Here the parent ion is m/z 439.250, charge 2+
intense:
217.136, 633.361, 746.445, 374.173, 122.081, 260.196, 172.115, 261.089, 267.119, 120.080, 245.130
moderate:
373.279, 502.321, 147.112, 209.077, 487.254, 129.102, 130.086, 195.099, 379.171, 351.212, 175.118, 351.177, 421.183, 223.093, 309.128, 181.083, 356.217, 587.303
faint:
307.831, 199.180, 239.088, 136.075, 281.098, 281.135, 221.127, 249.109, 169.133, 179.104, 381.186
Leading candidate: MLMEILK (near certain, 99%)
Molecular formula: C39H72N8O10S2
Matched intensity: 64%
Neutral mass: 876.485 Da
Stretches of unproven order: none
Ions assigned: 129.102 = y1-H2O, 130.086 = y1-NH3, 147.112 = y1, 217.136 = a2, 245.130 = b2, 260.196 = y2, 261.089 = internal ME, 356.217 = internal EIL, 373.279 = y3, 374.173 = internal LME, 487.254 = internal LMEI, 502.321 = y4, 633.361 = y5, 746.445 = y6

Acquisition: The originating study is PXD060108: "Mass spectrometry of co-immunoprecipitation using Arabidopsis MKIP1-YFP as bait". The sample material stems from Arabidopsis thaliana. Co-immunoprecipitation with anti-YFP beads coupled to shotgun proteomics was used to identify proteins bound to the plastid protein MKIP1 in Arabidopsis lines expressing MKIP1-YFP, with untransformed wild-type (Col-0) plants as controls. Three independent experiments with multiple replicate plants were analysed separately. Soluble leaf proteins immunoprecipitated with anti-YFP µMACS beads; TCA precipitation, microwave trypsin digestion, optional Phoenix cleanup; nanoAcquity C18 90-min gradient, Q Exactive DDA top12 HCD; MaxQuant. Recorded for this sample: strain: Col-0; extract: anti-YFP co-immunoprecipitate. Proteolytic enzyme: trypsin. Run on Q Exactive. The software merged each recognised isotope cluster into one peak at charge 1.